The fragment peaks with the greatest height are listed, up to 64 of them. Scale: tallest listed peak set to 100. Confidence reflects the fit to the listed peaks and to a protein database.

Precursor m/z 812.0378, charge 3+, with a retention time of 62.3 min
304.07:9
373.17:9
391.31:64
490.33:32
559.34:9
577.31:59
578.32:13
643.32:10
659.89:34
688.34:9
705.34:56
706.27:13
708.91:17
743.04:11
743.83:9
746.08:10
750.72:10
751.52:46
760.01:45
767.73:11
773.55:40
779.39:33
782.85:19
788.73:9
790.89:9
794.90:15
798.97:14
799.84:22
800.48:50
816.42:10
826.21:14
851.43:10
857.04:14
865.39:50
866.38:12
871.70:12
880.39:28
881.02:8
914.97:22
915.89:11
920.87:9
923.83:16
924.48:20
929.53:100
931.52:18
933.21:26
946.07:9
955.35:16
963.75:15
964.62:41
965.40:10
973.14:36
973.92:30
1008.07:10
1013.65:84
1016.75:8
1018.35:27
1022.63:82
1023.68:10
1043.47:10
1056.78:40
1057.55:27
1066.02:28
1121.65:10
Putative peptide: SRESANQPS(ph)S(ph)VLSLLQSVSER
Reliability: low
Other contenders: S(ph)RES(ph)ANQPSSVLSLLQSVSER (very low); SRESANQPS(ph)SVLS(ph)LLQSVSER (very low); SRESANQPSS(ph)VLS(ph)LLQSVSER (very low)
Protein: Beta/gamma crystallin domain-containing protein 3 (Crybg3, Q80W49)
Position in protein: 149-169
Species: Mus musculus
Peak assignments, assuming the first: [(929.53, "b16²⁺"), (1013.65, "b18-H2O²⁺"), (1022.63, "b18²⁺"), (391.31, "y3"), (577.31, "y5"), (705.34, "y6"), (865.39, "b15²⁺"), (760.01, "b14-H3PO4²⁺"), (773.55, "b7"), (973.14, "b17²⁺"), (659.89, "b12-H3PO4²⁺"), (779.39, "precursor-H3PO4³⁺"), (490.33, "y4"), (880.39, "b16-H3PO4²⁺"), (1066.02, "b19²⁺"), (931.52, "y8"), (708.91, "b12²⁺"), (578.32, "y5 M+1"), (706.27, "y6 M+1"), (816.42, "b15-H3PO4²⁺"), (1121.65, "b20-H2O²⁺"), (559.34, "y5-H2O"), (373.17, "b3"), (688.34, "y6-NH3"), (304.07, "y2")]

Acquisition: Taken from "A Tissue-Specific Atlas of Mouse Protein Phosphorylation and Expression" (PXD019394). Sample organism: Mus musculus. Conditions of this sample: run type: fraction series; material: testis; extract: phosphopeptides, SCX-IMAC enrichment; fraction: 4. enzyme=trypsin. For these measurements the instrument was LTQ Orbitrap and fragmentation was done by CID. Fragment tolerance: 0.5 m/z.